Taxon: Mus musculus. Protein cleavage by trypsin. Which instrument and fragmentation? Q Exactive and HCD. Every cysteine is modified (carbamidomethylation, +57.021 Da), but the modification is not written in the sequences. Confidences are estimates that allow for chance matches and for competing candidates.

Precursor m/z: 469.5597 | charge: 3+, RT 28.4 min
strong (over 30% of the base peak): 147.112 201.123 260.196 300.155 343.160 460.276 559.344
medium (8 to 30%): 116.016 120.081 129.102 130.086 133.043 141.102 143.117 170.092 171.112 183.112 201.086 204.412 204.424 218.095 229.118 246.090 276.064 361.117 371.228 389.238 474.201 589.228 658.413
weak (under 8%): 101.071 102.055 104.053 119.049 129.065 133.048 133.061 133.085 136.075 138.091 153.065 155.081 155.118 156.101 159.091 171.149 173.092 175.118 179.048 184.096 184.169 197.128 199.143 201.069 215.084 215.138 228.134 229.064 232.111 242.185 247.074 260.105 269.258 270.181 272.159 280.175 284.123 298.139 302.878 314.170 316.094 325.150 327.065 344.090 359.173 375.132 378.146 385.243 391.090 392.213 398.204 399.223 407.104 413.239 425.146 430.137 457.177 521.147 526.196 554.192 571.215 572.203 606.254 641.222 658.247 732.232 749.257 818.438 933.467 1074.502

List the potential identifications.
DLNMDCVVAEIK [99%]

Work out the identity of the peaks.
102.055 [E immonium] | 104.053 [M immonium] | 129.102 [y1-H2O] | 130.086 [y1-NH3] | 133.043 [C(cam) immonium] | 143.117 [internal-VA-CO] | 147.112 [y1] | 171.112 [internal-VA] | 171.149 [internal-VV-CO] | 173.092 [internal-AE-CO] | 199.143 [internal-VV] | 201.086 [internal-AE] | 201.123 [a2] | 218.095 [internal-NM-CO] | 228.134 [internal-LN] | 229.118 [b2] | 232.111 [internal-CV-CO] | 242.185 [y2-H2O] | 246.090 [internal-NM] | 247.074 [internal-MD] | 260.105 [internal-CV] | 260.196 [y2] | 270.181 [internal-VVA] | 276.064 [internal-DC] | 280.175 [y5++] | 300.155 [internal-VAE] | 314.170 [internal-AEI] | 325.150 [b3-H2O] | 343.160 [b3] | 359.173 [internal-LNM] | 361.117 [internal-NMD] | 371.228 [y3-H2O] | 375.132 [internal-DCV] | 389.238 [y3] | 399.223 [internal-VVAE] | 407.104 [internal-MDC] | 413.239 [internal-VAEI] | 457.177 [b4-NH3] | 460.276 [y4] | 474.201 [b4] | 521.147 [internal-NMDC] | 559.344 [y5] | 571.215 [b5-H2O] | 572.203 [b5-NH3] | 589.228 [b5] | 658.413 [y6] | 732.232 [b6-NH3] | 749.257 [b6] | 818.438 [y7] | 933.467 [y8]

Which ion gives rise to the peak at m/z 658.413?
The peak at m/z 658.413 is the ion y6, which here means the last 6 residues (VVAEIK), charge 1+.

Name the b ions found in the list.
b2, b3, b4, b5 and b6.

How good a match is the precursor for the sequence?
Error in ppm: -0.6 (calculated m/z 469.5600).

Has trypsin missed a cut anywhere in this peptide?
Zero.